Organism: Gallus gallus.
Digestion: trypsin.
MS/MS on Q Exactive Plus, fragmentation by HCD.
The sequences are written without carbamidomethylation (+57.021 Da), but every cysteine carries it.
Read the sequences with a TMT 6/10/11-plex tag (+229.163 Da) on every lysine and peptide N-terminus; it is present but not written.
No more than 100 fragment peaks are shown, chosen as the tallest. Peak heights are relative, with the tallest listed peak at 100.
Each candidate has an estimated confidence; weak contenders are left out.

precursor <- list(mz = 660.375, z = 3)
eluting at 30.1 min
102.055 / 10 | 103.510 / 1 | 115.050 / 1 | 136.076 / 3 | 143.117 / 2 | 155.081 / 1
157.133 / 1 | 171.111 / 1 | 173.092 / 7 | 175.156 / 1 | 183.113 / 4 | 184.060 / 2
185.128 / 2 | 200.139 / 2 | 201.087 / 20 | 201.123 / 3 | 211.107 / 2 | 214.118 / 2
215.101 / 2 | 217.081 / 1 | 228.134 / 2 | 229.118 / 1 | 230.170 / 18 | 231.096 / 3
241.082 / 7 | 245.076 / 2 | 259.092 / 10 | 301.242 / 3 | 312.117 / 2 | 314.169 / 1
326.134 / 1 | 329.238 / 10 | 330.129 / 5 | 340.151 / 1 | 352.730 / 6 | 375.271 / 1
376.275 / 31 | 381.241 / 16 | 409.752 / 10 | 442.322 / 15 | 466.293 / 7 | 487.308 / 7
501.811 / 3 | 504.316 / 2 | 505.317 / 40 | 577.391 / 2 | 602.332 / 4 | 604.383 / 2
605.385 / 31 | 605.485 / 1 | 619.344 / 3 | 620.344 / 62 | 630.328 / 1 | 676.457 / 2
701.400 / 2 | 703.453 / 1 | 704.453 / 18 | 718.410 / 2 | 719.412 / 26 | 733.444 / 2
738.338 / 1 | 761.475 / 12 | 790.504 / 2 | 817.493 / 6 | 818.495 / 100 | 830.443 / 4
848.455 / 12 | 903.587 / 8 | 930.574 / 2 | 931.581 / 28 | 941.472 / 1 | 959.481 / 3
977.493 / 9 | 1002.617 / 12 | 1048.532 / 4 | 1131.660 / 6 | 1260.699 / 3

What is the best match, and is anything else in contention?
{"VLYVGGLAEEVDEK": "very strong"}

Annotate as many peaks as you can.
102.055	immonium E
115.050	internal-GG
136.076	immonium Y
143.117	internal-GL-CO
157.133	internal-LA-CO
171.111	internal-GL
173.092	internal-AE-CO
185.128	internal-LA
201.087	internal-AE
201.123	internal-EV-CO
211.107	internal-EV-H2O
214.118	internal-VGG
215.101	internal-VD
217.081	internal-DE-CO
228.134	internal-GGL
229.118	internal-EV
230.170	whole tag
231.096	internal-EE-CO
241.082	internal-EE-H2O
245.076	internal-DE
259.092	internal-EE
301.242	a1
312.117	internal-AEE-H2O
314.169	internal-LAE
329.238	b1
330.129	internal-AEE
376.275	y1
442.322	b2
487.308	y2-H2O
505.317	y2
577.391	a3
602.332	y3-H2O
605.385	b3
620.344	y3
676.457	a4
701.400	y4-H2O
704.453	b4
719.412	y4
761.475	b5
790.504	a6
818.495	b6
830.443	y5-H2O
848.455	y5
903.587	a7
931.581	b7
959.481	y6-H2O
977.493	y6
1002.617	b8
1048.532	y7
1131.660	b9
1260.699	b10

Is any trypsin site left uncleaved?
Missed cleavages: none.